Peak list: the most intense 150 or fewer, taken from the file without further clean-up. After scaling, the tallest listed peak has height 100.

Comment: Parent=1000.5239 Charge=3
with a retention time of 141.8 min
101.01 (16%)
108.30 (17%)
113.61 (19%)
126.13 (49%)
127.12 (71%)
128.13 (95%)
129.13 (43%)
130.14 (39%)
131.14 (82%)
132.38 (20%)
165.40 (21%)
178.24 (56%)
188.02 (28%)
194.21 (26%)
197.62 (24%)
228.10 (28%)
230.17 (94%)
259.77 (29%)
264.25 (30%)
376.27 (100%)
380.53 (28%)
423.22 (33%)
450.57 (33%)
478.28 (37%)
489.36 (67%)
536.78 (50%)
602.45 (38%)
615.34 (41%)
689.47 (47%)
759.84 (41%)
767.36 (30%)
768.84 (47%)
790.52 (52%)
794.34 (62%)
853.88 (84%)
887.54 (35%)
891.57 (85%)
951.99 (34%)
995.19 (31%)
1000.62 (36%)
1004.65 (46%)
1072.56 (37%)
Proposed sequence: (tmt)-TFHETLNC(cam)C(cam)GSSTLSALTTSILK(tmt) - 99%
Mods: a TMT 6/10/11-plex tag on the N-terminus, carbamidomethylation on C8, carbamidomethylation on C9 and a TMT 6/10/11-plex tag on K23 | Monoisotopic mass: 2998.5509 Da | Precursor mass error: -0.4 ppm | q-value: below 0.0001 | Organism: Felis catus | Neutral mass: 2998.550 Da
Assigned peaks: 376.27 = y1, 489.36 = y2, 602.45 = y3, 689.47 = y4, 790.52 = y5, 891.57 = y6, 1004.65 = y7, 478.28 = b2, 615.34 = b3, 423.22 = b5^2, 1072.56 = b7, 536.78 = b7^2, 768.84 = b11^2, 759.84 = b11-H2O^2, 853.88 = b13-H2O^2, 230.17 = whole tag, 126.13 = tag reporter, 127.12 = tag reporter, 128.13 = tag reporter, 129.13 = tag reporter, 130.14 = tag reporter, 131.14 = tag reporter

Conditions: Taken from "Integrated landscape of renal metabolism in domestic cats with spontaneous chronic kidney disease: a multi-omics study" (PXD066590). Material from Felis catus was analysed. The sample: material: kidney cortex. Peptides were generated by digestion with trypsin. The instrument was Orbitrap Fusion Lumos.